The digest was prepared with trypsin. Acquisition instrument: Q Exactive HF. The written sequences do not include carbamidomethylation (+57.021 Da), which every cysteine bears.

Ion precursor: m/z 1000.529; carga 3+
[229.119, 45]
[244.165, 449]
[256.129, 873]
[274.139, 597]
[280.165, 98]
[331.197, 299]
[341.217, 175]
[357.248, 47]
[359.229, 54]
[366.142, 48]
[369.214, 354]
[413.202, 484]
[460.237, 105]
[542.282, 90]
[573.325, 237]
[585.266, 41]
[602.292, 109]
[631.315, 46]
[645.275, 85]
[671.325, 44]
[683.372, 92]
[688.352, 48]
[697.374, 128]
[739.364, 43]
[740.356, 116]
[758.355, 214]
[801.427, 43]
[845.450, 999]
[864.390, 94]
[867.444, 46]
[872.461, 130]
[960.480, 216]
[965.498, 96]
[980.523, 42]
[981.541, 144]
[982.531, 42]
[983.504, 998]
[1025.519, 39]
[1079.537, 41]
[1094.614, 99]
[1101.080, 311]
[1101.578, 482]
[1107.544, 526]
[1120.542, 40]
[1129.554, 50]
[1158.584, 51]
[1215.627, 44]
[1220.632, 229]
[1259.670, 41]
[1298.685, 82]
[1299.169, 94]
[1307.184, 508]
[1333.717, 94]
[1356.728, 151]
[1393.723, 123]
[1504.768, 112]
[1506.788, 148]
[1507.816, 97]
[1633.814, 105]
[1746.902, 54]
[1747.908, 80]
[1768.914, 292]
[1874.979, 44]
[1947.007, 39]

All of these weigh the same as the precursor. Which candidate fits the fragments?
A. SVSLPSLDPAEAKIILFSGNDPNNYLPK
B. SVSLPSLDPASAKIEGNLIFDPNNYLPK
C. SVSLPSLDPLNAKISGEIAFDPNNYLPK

B, peptide SVSLPSLDPASAKIEGNLIFDPNNYLPK. b and y ion matches: 8 for A, 15 for B and 10 for C.

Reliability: secure
Peak assignments: internal LD at 229.119, y2 at 244.165, b3-H2O at 256.129, b3 at 274.139, internal NLI at 341.217, y3 at 357.248, b4-H2O at 369.214, internal PSLD at 413.202, internal PNNYL at 602.292, y7 at 845.450, y8 at 960.480, y20^2+ at 1101.080, y20^2+ iso1 at 1101.578, y9 at 1107.544, y21^2+ at 1158.584, y10 at 1220.632, y24-NH3^2+ at 1298.685, y24^2+ at 1307.184, y11 at 1333.717, y13 at 1504.768, y14 at 1633.814, y15 at 1746.902, y15 iso1 at 1747.908, y16 at 1874.979